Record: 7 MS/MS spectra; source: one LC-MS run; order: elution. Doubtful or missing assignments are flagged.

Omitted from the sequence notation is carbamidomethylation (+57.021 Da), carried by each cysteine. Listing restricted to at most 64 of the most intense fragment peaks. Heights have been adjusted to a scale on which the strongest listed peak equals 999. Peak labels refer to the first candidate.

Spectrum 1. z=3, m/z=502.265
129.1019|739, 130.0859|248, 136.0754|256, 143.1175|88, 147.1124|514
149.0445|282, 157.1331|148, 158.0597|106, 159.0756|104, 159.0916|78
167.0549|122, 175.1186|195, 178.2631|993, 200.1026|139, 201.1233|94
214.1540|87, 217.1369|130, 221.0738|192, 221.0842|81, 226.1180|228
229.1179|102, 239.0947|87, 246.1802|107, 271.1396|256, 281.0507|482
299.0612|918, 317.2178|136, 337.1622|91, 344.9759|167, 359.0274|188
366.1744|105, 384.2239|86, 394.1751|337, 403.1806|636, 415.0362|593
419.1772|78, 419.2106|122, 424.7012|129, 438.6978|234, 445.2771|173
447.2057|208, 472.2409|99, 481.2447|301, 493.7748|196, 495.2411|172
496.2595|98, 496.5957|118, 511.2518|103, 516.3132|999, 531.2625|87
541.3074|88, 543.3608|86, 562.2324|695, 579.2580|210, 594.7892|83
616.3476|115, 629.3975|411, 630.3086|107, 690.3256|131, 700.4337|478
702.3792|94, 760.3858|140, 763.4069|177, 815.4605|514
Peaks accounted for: 147.1124: y1 +K; 246.1802: y2 +V; 317.2178: y3 +A; 445.2771: y4 +Q; 516.3132: y5 +A; 629.3975: y6 +I; 700.4337: y7 +A; 815.4605: y8 +D; 562.2324: b5; 690.3256: b6 +K; 403.1806: b7++ +D; 438.6978: b8++ +A; 495.2411: b9++ +I; 594.7892: b11++ +AQ; 630.3086: b12++ +A; 129.1019: y1-H2O; 130.0859: y1-NH3; 447.2057: b4-H2O; 394.1751: b7-H2O++; 496.2595: prec-H2O+++; 200.1026: int. AQ; 226.1180: int. D(-18.01)K; 271.1396: int. AQA; 384.2239: int. AIAQ; 496.5957: prec-H2O+++ isotope
Candidates, best first:
1. M(+15.99)FGID(-18.01)KDAIAQAVK: 0.75

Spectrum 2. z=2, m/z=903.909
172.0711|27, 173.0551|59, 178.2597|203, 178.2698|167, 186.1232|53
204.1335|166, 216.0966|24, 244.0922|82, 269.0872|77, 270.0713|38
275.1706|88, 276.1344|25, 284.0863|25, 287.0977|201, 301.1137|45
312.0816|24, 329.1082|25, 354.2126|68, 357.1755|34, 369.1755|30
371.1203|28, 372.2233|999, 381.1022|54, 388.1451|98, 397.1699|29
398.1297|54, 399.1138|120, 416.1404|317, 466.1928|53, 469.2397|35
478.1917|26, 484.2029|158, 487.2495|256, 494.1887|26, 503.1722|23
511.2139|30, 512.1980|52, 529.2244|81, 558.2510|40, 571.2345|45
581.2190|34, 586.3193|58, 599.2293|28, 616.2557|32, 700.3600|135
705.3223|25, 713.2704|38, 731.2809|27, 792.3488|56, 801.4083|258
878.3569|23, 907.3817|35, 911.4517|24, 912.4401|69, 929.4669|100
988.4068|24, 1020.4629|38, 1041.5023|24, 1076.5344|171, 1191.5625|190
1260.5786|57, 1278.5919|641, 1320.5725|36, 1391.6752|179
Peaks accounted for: 204.1335: y2 +GK; 275.1706: y3 +A; 372.2233: y4 +P; 487.2495: y5 +D; 586.3193: y6 +V; 700.3600: y7 +N; 801.4083: y8 +T; 929.4669: y9 +Q; 1076.5344: y10 +F; 1191.5625: y11 +D; 1278.5919: y12 +S; 1391.6752: y13 +L; 173.0551: b2 +N(+0.98)G; 287.0977: b3 +N; 416.1404: b4 +E; 529.2244: b5 +L; 616.2557: b6 +S; 731.2809: b7 +D; 878.3569: b8 +F; 1320.5725: b12; 186.1232: y2-H2O; 354.2126: y4-H2O; 469.2397: y5-H2O; 911.4517: y9-H2O; 912.4401: y9-NH3; 1260.5786: y12-H2O; 269.0872: b3-H2O; 270.0713: b3-NH3; 398.1297: b4-H2O; 399.1138: b4-NH3; 511.2139: b5-H2O; 512.1980: b5-NH3; 599.2293: b6-NH3; 713.2704: b7-H2O; 988.4068: b9-H2O; 388.1451: a4; 172.0711: int. GN; 216.0966: int. TN; 244.0922: int. NE; 276.1344: int. FQ; 301.1137: int. GNE; 357.1755: int. NEL; 478.1917: int. SDFQ
Candidates, best first:
1. N(+0.98)GNELSDFQTNVDPAGK: 0.80
2. NGN(+0.98)ELSDFQTNVDPAGK: 0.15
Same sequence; the site is what is uncertain.

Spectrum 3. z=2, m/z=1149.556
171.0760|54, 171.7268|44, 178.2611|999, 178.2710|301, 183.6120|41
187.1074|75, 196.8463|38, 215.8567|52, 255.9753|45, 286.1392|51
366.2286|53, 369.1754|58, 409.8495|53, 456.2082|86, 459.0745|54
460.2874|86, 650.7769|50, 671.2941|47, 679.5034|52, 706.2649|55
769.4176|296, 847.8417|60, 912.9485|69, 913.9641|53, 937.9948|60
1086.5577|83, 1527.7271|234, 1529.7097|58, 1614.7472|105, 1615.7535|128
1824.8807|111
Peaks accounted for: 460.2874: y4; 769.4176: y7 +PPD; 1527.7271: y14; 1614.7472: y15 +S; 1824.8807: y17 +PI; 912.9485: y17++; 286.1392: b3 +DVA; 1529.7097: b15; 369.1754: b4-H2O; 456.2082: b5-H2O; 187.1074: a2; 1615.7535: y15 isotope
Candidates, best first:
1. DVATSPISPTENN(+0.98)TTPPDALTR: 0.55
2. DVATSPISPTEN(+0.98)NTTPPDALTR: 0.30
Same sequence; the site is what is uncertain.
Source protein: non-specific serine/threonine protein kinase (PAK1, A0A8I5N1L2)

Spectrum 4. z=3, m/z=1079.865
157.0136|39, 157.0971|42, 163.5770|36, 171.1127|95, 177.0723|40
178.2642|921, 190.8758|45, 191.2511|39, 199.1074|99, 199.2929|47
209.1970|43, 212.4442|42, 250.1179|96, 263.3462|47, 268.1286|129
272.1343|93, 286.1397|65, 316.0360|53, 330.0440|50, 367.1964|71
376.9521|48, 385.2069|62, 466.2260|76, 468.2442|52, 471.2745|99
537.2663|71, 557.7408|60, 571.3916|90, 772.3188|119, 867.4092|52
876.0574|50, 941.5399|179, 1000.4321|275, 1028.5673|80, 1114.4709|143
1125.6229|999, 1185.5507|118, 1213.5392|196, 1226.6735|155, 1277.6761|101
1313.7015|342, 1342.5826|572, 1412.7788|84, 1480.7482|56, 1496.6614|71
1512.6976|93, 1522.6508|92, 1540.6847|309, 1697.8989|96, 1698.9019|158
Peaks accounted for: 571.3916: y5; 941.5399: y9; 471.2745: y9++; 1028.5673: y10 +S; 1125.6229: y11 +P; 1226.6735: y12 +T; 1313.7015: y13 +S; 1412.7788: y14 +V; 1697.8989: y17 +PST; 272.1343: b2 +RD; 772.3188: b7; 1000.4321: b9 +IN(+0.98); 1114.4709: b11 +GG; 557.7408: b11++; 1213.5392: b12 +V; 1342.5826: b13 +E; 1540.6847: b15 +PT; 1185.5507: a12; 1512.6976: a15; 157.0971: int. GV; 171.1127: int. LG; 199.1074: int. PT; 286.1397: int. IN(+0.98)G; 385.2069: int. PSTV; 1698.9019: y17 isotope
Candidates, best first:
1. RDPSSNDIN(+0.98)GGVEPTPSTVSTPSPSADLLGLR: 0.85
Elemental formula: C135H221N39O53
Source protein: AP-2 complex subunit alpha (AP2A1, A0A2I3LTA7)

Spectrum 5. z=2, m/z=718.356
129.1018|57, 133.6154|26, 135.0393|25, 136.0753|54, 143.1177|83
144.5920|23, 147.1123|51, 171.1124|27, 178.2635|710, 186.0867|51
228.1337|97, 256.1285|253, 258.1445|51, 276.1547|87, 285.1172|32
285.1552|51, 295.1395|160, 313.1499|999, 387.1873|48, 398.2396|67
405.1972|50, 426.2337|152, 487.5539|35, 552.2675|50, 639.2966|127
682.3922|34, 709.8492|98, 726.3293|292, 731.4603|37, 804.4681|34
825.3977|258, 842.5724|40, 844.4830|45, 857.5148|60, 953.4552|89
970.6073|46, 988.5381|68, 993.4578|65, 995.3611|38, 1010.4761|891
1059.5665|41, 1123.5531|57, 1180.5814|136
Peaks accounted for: 147.1123: y1 +K; 276.1547: y2 +E; 405.1972: y3 +E; 552.2675: y4 +F; 639.2966: y5 +S; 726.3293: y6 +S; 825.3977: y7 +V; 953.4552: y8 +Q; 1010.4761: y9 +G; 1123.5531: y10 +I; 1180.5814: y11 +G; 256.1285: b2 +(+27.99)-NL; 313.1499: b3 +G; 426.2337: b4 +I; 129.1018: y1-H2O; 258.1445: y2-H2O; 387.1873: y3-H2O; 993.4578: y9-NH3; 295.1395: b3-H2O; 228.1337: a2; 285.1552: a3; 398.2396: a4; 143.1177: int. LG-CO; 171.1124: int. LG; 186.0867: int. GQ
Candidates, best first:
1. (+27.99)-NLGIGQVSSFEEK: 0.90
Elemental formula: C62H98N16O23
Source protein: Malate dehydrogenase (MDH2, A0A096NA99)

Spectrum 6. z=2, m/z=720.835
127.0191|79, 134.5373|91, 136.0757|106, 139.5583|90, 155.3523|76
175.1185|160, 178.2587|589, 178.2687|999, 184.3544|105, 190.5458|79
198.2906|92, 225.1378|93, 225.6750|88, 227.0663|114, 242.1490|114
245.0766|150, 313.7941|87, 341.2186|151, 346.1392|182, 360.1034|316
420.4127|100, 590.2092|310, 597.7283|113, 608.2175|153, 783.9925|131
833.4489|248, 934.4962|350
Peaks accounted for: 175.1185: y1 +R; 833.4489: y7; 934.4962: y8 +T; 245.0766: b2 +(+27.99)-SE; 360.1034: b3 +D; 608.2175: b5 +FT; 227.0663: b2-H2O; 590.2092: b5-H2O; 136.0757: Imm-Y
Candidates, best first:
1. (+27.99)-SEDFTLPAYVDR: 0.35

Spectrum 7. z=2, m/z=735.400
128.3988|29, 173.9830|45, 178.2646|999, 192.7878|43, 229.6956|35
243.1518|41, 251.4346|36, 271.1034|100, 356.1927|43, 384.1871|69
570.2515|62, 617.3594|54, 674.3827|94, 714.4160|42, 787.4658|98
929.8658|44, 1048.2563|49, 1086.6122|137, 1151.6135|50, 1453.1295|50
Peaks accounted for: 617.3594: y6; 674.3827: y7 +G; 787.4658: y8 +I; 1086.6122: y11 +GEL; 271.1034: b2 +(+27.99)-QN; 384.1871: b3 +L; 570.2515: b5 +GE; 356.1927: a3
Candidates, best first:
1. (+27.99)-QNLGELIGTLNAAK: 0.40

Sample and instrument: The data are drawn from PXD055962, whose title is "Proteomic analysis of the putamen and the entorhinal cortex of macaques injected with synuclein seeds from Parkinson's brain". Experimental condition: organism: Papio (baboon). Enzyme used for proteolysis: trypsin. Which instrument and fragmentation? Orbitrap Fusion Lumos and HCD.